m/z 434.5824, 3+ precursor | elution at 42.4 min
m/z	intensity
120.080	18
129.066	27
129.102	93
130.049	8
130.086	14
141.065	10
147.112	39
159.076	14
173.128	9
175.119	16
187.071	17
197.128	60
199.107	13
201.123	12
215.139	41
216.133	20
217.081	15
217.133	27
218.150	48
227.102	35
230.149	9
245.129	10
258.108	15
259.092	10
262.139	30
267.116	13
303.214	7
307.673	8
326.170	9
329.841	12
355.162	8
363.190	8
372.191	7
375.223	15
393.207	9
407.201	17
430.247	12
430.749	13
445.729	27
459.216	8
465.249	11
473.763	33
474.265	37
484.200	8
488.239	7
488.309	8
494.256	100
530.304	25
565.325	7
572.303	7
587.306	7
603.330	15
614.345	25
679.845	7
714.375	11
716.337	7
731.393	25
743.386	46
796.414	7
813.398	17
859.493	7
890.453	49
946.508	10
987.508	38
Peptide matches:
1. EILSKQDLLDK: 0.75
2. ELLSKQDLLDK: 0.25
Leucine and isoleucine cannot be told apart here.
Neutral mass: 1300.725 Da
Annotation for the leading candidate:
129.102 y1-H2O
130.086 y1-NH3
147.112 y1
215.139 a2
262.139 y2
375.223 y3
430.247 y7++
430.749 y7++ 13C
459.216 int. SKQD
465.249 y8-NH3++
473.763 y8++
474.265 y8++ 13C
488.309 y4
530.304 y9++
603.330 y5
731.393 y6
796.414 b7-H2O
859.493 y7

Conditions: Digestion of the proteins employed trypsin. Precursors were fragmented using HCD.